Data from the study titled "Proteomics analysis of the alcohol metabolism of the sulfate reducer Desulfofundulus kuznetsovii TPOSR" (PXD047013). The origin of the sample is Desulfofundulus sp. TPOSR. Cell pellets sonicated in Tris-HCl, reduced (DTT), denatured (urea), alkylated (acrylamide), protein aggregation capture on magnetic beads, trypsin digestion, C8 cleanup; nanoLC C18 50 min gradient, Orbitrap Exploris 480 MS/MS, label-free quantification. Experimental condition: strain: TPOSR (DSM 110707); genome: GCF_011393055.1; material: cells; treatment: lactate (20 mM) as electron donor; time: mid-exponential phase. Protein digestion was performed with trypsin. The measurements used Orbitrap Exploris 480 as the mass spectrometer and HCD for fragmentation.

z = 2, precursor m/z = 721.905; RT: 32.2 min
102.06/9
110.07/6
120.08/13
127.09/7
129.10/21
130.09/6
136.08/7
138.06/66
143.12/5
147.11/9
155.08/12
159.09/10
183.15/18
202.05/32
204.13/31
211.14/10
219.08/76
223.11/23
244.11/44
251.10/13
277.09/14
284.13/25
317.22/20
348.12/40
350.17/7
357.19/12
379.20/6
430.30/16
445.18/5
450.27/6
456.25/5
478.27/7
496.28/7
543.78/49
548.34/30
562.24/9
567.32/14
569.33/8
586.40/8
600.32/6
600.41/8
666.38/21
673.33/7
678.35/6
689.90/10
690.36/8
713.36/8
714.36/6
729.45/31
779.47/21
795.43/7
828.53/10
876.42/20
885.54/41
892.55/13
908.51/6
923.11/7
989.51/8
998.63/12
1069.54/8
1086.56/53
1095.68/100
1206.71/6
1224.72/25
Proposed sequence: AM[Oxidation]EPLGVEAVIIGK [99%]
Modifications: oxidation on M2
Cleavages seen: 11 of 13
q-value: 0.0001
Protein: 1-(5-phosphoribosyl)-5-[(5-phosphoribosylamino)methylideneamino] imidazole-4-carboxamide isomerase (hisA, A0A1M6IUJ5)
Location: 210-223
Precursor neutral mass: 1441.795 Da
Peaks accounted for: 102.06: E immonium; 129.10: y1-H2O; 130.09: y1-NH3; 147.11: y1; 155.08: b2-CH4SO; 183.15: int PL-CO; 204.13: y2; 211.14: int PL; 219.08: b2; 277.09: int M[Oxidation]E; 284.13: b3-CH4SO; 317.22: y3; 348.12: b3; 430.30: y4; 445.18: b4; 496.28: int PLGVE; 548.34: y11^2; 567.32: int PLGVEA; 600.41: y6; 689.90: precursor-CH4SO^2; 714.36: b7; 729.45: y7; 828.53: y8; 885.54: y9; 998.63: y10; 1095.68: y11; 1206.71: y12-H2O; 1224.72: y12
Likely interfering peptide: WGLPIWKDENGK [z=2] - 244.11: b2; 357.19: b3; 876.42: y7; 989.51: y8; 1086.56: y9